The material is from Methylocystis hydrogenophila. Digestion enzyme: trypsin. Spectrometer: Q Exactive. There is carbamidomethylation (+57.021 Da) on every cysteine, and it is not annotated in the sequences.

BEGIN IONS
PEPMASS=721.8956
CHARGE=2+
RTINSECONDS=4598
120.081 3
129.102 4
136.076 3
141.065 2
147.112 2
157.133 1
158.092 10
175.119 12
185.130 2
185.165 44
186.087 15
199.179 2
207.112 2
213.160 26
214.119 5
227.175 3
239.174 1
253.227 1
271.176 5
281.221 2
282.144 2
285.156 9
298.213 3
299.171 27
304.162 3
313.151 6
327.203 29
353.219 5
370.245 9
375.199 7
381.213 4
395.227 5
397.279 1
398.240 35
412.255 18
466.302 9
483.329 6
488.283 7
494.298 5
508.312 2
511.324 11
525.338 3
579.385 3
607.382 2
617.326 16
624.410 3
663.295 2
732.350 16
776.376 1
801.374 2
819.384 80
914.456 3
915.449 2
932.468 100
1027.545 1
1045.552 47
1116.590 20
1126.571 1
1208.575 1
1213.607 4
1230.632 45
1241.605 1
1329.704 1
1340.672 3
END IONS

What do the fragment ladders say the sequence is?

Precursor m/z 721.8956, charge 2+, neutral mass 1441.777 Da.

y series, C-terminal end first, starting from the mass of water plus a proton (19.018):
y1 175.119: +156.101 = R
y2 304.162: +129.043 = E
y3 375.199: +71.037 = A
y4 488.283: +113.084 = L/I
y5 617.326: +129.043 = E
y6 732.350: +115.024 = D
y7 819.384: +87.034 = S
y8 932.468: +113.084 = L/I
y9 1045.552: +113.084 = L/I
y10 1116.590: +71.038 = A
y11 1230.632: +114.042 = N
y12 1329.704: +99.072 = V
Going from the last y ion to the whole peptide (MH+): 113.08 = L/I

b series from the N-terminal end, starting value H+ (1.007):
b2 213.160: +212.153 = a mass that would fit L/I + V
b3 327.203: +114.043 = N
b4 398.240: +71.037 = A
b5 511.324: +113.084 = L/I
b6 624.410: +113.086 = L/I

With a calculated mass of 1441.778 Da, LVNALLSDELAER is the matched peptide. The steps do not tell L from I, so the letters chosen there are not shown by the ladders.

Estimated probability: 99%
Marked peaks: y1 = 175.119; y2 = 304.162; y3 = 375.199; y4 = 488.283; y5 = 617.326; y6 = 732.350; y7 = 819.384; y8 = 932.468; y9 = 1045.552; y10 = 1116.590; y11 = 1230.632; y12 = 1329.704; b2 = 213.160; b3 = 327.203; b4 = 398.240; b5 = 511.324; b6 = 624.410; y1-17 = 158.092; y7-18 = 801.374; y8-18 = 914.456; y8-17 = 915.449; y9-18 = 1027.545; y11-17 = 1213.607; b4-17 = 381.213; b5-17 = 494.298; b6-17 = 607.382; a2 = 185.165; a4 = 370.245; a5 = 483.329; AL-28 internal = 157.133; AL internal = 185.130; NA internal = 186.087; LL-28 internal = 199.179; VN internal = 214.119; LL internal = 227.175; VNA internal = 285.156; ALL internal = 298.213; NAL internal = 299.171; NALL internal = 412.255